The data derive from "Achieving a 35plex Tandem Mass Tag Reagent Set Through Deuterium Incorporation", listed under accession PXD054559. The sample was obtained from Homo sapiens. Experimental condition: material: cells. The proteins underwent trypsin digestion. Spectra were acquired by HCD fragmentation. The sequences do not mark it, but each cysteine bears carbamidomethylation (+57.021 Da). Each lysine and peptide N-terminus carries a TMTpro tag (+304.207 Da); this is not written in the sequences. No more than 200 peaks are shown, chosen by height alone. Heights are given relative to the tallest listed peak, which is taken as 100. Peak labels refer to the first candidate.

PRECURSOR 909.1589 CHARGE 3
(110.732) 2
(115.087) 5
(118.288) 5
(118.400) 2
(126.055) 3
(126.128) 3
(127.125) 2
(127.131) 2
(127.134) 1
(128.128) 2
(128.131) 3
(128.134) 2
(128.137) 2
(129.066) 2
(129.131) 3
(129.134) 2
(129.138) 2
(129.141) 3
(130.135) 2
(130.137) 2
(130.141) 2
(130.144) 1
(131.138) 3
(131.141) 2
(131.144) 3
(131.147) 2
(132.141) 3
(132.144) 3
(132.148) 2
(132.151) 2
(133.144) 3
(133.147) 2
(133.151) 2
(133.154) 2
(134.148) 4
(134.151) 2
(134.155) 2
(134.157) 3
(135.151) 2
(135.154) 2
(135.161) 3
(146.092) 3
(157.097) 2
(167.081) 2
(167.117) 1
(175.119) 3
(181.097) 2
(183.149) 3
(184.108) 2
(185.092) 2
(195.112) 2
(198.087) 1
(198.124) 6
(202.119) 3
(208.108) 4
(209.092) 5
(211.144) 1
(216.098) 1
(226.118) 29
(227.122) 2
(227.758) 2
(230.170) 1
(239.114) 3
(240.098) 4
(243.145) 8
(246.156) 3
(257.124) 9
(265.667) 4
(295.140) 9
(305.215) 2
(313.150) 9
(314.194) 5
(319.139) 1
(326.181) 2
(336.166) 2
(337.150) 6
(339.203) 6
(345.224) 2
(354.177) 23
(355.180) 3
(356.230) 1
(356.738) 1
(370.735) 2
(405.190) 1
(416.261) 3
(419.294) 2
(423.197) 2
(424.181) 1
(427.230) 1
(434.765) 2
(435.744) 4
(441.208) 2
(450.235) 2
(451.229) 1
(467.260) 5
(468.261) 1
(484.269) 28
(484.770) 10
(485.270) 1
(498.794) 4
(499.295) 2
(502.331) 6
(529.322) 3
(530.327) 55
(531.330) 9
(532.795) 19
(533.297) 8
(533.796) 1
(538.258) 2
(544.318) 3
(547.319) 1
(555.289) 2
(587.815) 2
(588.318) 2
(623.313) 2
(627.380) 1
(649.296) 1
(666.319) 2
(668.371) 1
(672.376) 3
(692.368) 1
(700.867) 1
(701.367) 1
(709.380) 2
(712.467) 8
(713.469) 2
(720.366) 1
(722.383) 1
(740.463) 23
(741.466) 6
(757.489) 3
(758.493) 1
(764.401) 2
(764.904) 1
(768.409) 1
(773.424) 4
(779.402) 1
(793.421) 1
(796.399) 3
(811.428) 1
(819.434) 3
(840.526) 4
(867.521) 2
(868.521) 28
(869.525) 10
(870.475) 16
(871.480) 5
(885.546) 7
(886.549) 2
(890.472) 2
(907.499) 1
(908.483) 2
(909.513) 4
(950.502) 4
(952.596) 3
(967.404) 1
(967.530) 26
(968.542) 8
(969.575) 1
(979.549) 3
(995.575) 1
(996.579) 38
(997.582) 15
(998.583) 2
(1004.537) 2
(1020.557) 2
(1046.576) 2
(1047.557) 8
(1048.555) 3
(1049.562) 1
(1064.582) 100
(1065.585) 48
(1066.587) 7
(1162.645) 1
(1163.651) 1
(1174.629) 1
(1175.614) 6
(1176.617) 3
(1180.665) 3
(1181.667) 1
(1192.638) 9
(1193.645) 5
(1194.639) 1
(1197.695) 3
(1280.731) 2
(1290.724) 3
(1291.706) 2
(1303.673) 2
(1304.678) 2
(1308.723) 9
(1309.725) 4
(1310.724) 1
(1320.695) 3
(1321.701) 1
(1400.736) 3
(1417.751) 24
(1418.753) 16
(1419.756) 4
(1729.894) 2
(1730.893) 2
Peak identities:
175.119 y1
246.156 y2
345.224 y3
416.261 y4
544.318 y5
672.376 y6
773.424 y7
870.475 y8
435.744 y8 2+
967.530 y9
484.269 y9 2+
1064.582 y10
532.795 y10 2+
1192.638 y11
1320.695 y12
1417.751 y13
709.380 y13 2+
1729.894 y16
530.327 b2
627.380 b3
740.463 b4
868.521 b5
996.579 b6
1180.665 b8
1308.723 b9
427.230 y8-NH3 2+
950.502 y9-NH3
1046.576 y10-H2O
1047.557 y10-NH3
1174.629 y11-H2O
1175.614 y11-NH3
587.815 y11-H2O 2+
1303.673 y12-NH3
1400.736 y13-NH3
700.867 y13-NH3 2+
764.401 y14-H2O 2+
979.549 b6-NH3
1162.645 b8-H2O
1291.706 b9-NH3
502.331 a2
712.467 a4
840.526 a5
1280.731 a9
157.097 PS-CO internal
167.081 PS-H2O internal
167.117 PP-CO internal
183.149 PL-CO internal
185.092 PS internal
195.112 PP internal
198.087 SQ-H2O internal
198.124 QP-CO internal
211.144 PL internal
216.098 SQ internal
226.118 QP internal
257.124 QQ internal
295.140 QPS-H2O internal
313.150 QPS internal
339.203 QPL internal
354.177 QQP internal
441.208 QQPS internal
451.229 PQQP internal
467.260 QPLQ internal
538.258 PSQPQ internal
623.313 PPTQQA internal
666.319 PSQPQQ internal
305.215 tag ion
126.128 reporter ion
127.125 reporter ion
127.131 reporter ion
127.134 reporter ion
128.128 reporter ion
128.131 reporter ion
128.134 reporter ion
128.137 reporter ion
129.131 reporter ion
129.134 reporter ion
129.138 reporter ion
129.141 reporter ion
130.135 reporter ion
130.137 reporter ion
130.141 reporter ion
130.144 reporter ion
131.138 reporter ion
131.141 reporter ion
131.144 reporter ion
131.147 reporter ion
132.141 reporter ion
132.144 reporter ion
132.148 reporter ion
132.151 reporter ion
133.144 reporter ion
133.147 reporter ion
133.151 reporter ion
133.154 reporter ion
134.148 reporter ion
134.151 reporter ion
134.155 reporter ion
134.157 reporter ion
135.151 reporter ion
135.154 reporter ion
135.161 reporter ion
227.122 QP internal M+1
355.180 QQP internal M+1
468.261 QPLQ internal M+1
484.770 y9 2+ M+1
485.270 y9 2+ M+2
531.330 b2 M+1
533.297 y10 2+ M+1
533.796 y10 2+ M+2
588.318 y11-H2O 2+ M+1
701.367 y13-NH3 2+ M+1
713.469 a4 M+1
741.466 b4 M+1
764.904 y14-H2O 2+ M+1
869.525 b5 M+1
871.480 y8 M+1
968.542 y9 M+1
997.582 b6 M+1
998.583 b6 M+2
1048.555 y10-NH3 M+1
1049.562 y10-NH3 M+2
1065.585 y10 M+1
1066.587 y10 M+2
1163.651 b8-H2O M+1
1176.617 y11-NH3 M+1
1181.667 b8 M+1
1193.645 y11 M+1
1194.639 y11 M+2
1304.678 y12-NH3 M+1
1309.725 b9 M+1
1310.724 b9 M+2
1321.701 y12 M+1
1418.753 y13 M+1
1419.756 y13 M+2
1730.893 y16 M+1
Candidates, best first:
* PQPLQQPSQPQQPPPTQQAVAR: 0.99
Mods: only the fixed ones
Monoisotopic mass: 2724.4632 Da
Precursor error: -3.1 ppm
Intensity explained: 84%
Backbone bonds with an ion: 19 of 21
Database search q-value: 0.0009
Source protein: Ataxin-2-like protein (ATXN2L, Q8WWM7)
Precursor neutral mass: 2724.455 Da